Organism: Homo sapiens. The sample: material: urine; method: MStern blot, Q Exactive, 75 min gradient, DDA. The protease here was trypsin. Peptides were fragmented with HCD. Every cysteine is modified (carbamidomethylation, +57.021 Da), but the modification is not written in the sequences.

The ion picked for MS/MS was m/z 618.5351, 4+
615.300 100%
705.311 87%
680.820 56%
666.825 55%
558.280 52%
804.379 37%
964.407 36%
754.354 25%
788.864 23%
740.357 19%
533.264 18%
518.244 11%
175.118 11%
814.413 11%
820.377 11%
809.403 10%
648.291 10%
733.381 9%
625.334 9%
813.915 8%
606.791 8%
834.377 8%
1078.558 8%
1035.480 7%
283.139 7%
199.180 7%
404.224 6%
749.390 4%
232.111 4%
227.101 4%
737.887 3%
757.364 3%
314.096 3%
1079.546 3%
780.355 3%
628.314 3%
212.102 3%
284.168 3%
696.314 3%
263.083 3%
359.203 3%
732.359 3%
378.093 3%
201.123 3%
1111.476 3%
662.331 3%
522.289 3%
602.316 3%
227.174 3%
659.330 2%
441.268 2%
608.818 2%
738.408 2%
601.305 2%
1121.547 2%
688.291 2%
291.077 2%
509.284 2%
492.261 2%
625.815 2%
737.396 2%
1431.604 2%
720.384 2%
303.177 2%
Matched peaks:
175.118	y1
303.177	y2
404.224	y3
533.264	y4
648.291	y5
705.311	y6
804.379	y7
964.407	y8
1111.476	y9
441.268	b3
558.280	b9++
615.300	b10++
680.820	b11++
754.354	b12++
834.377	b13++
688.291	y6-NH3
606.791	b10-NH3++
227.101	int(PE)
Sequence: RQRPEVFSDNMFCVGDETQR (firm, 99%)
PTMs: only the fixed ones
Elemental formula: C102H159N33O35S2
Calculated monoisotopic mass: 2470.1118 Da
Backbone bonds with an ion: 12 of 19
Protein: Complement C1r subcomponent-like protein (C1RL, Q9NZP8)
Position in protein: 409-428
Observed mass: 2470.111 Da
Residues the ladder does not order: R1-R3, P4-D9